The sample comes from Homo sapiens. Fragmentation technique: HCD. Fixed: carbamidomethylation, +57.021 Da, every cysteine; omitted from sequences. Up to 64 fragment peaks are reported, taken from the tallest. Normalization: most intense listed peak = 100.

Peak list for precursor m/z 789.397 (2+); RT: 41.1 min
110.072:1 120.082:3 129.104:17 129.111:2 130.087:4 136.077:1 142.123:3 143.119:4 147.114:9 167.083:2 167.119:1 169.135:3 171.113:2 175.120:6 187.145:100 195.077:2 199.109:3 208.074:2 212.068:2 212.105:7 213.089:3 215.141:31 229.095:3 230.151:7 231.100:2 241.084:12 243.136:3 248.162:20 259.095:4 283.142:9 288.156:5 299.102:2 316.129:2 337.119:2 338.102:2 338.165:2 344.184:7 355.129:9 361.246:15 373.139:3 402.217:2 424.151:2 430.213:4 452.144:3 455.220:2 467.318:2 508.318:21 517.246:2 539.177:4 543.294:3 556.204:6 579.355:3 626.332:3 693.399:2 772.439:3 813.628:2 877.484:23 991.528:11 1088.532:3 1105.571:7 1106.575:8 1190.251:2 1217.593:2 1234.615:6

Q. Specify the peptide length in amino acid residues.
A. It has 14 residues.

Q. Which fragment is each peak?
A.
120.082  Imm-F
129.104  y1-H2O
130.087  y1-NH3
147.114  y1
187.145  a2
212.105  int PN
215.141  b2
229.095  int NN
230.151  y2-H2O
231.100  int EE-CO
241.084  int EE-H2O
243.136  int IE
248.162  y2
259.095  int EE
283.142  int PNA
316.129  int NNS
344.184  b3
355.129  int EEN-H2O
361.246  y3
373.139  int EEN
430.213  int PNAF
455.220  b4-H2O
508.318  y4
543.294  int PNAFL
579.355  y5
693.399  y6
772.439  y7-H2O
877.484  y8
991.528  y9
1105.571  y10
1106.575  y10 iso1
1217.593  y11-NH3
1234.615  y11

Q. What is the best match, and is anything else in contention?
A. TIEENNSPNAFLTK (secure, 99%)

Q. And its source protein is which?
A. Protocadherin-20 (PCDH20, Q8N6Y1), residues 543 to 556.